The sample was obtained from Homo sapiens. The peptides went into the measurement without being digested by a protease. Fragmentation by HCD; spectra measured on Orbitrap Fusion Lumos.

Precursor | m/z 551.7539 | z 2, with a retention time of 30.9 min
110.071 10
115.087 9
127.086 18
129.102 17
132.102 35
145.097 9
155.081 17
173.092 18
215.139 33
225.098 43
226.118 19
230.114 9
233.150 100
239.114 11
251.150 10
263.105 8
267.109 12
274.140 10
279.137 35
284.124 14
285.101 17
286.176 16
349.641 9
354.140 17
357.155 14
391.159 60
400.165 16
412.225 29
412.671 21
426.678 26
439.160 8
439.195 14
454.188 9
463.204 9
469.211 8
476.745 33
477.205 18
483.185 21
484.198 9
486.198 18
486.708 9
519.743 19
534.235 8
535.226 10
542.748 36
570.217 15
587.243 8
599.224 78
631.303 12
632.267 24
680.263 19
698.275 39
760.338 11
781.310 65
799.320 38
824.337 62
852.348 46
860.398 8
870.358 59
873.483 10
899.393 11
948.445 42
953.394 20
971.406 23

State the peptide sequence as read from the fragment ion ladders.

The 2+ precursor ion, m/z 551.7539, has neutral mass 1101.493 Da.

b series, reading in from the N-terminus, initial value a proton (1.007):
b2 225.098: +224.091 = a gap, perhaps H + S
b3 354.140: +129.042 = E
b4 483.185: +129.045 = E
b5 570.217: +87.032 = S
b6 698.275: +128.058 = Q
b7 799.320: +101.045 = T
b8 870.358: +71.038 = A
b9 971.406: +101.048 = T
What is left from the last b ion to MH+ less water: 113.08 = L/I

So far the sequence reads [224.091 Da]EESQTATL, with masses in place of the unread parts. Mass does not tell L from I, so L stands for either.

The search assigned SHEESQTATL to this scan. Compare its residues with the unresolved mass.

224.091 = SH (calculated 224.091)
Calculated mass 1101.494 Da; observed 1101.493 Da.

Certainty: 99%
Labelled peaks:
132.102  y1
233.150  y2
225.098  b2
354.140  b3
483.185  b4
570.217  b5
698.275  b6
349.641  b6^2
799.320  b7
400.165  b7^2
870.358  b8
971.406  b9
215.139  y2-18
286.176  y3-18
860.398  y8-18
680.263  b6-18
781.310  b7-18
391.159  b7-18^2
852.348  b8-18
426.678  b8-18^2
953.394  b9-18
477.205  b9-18^2
542.748  p-18^2
145.097  internal TA-28
155.081  internal TA-18
173.092  internal TA
230.114  internal QT
239.114  internal HE-28
267.109  internal HE
274.140  internal TAT
110.071  immonium H